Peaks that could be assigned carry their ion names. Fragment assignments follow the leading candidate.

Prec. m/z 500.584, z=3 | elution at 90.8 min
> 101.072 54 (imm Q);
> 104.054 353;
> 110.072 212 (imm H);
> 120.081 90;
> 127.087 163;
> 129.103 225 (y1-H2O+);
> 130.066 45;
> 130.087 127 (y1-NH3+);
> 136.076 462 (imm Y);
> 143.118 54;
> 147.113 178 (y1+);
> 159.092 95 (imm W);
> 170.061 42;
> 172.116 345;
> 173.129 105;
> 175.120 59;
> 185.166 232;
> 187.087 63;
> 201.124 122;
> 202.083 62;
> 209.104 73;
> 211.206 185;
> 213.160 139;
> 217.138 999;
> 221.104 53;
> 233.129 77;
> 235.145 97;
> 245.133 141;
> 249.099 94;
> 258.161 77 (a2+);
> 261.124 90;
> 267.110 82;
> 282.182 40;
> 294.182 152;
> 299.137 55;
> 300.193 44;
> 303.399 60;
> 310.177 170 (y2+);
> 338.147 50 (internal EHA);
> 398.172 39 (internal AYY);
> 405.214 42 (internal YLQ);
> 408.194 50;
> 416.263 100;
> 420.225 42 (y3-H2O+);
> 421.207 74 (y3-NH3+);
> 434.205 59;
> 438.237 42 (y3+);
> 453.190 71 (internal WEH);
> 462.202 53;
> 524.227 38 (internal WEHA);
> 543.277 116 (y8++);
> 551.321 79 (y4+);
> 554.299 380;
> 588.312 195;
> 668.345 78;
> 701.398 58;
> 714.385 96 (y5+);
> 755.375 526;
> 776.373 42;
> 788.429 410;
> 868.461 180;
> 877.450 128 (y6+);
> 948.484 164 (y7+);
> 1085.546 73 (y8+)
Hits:
1) VWEHAYYLQYK: 0.98
PTMs: none | Cleavages seen: 8 of 10 | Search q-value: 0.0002 | Neutral mass: 1498.730 Da | Cleavage: one end was not made by the enzyme | Stretches of unproven order: V1-E3

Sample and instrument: Taxon: Drosophila melanogaster. Proteins were digested with trypsin. Fragmentation by HCD.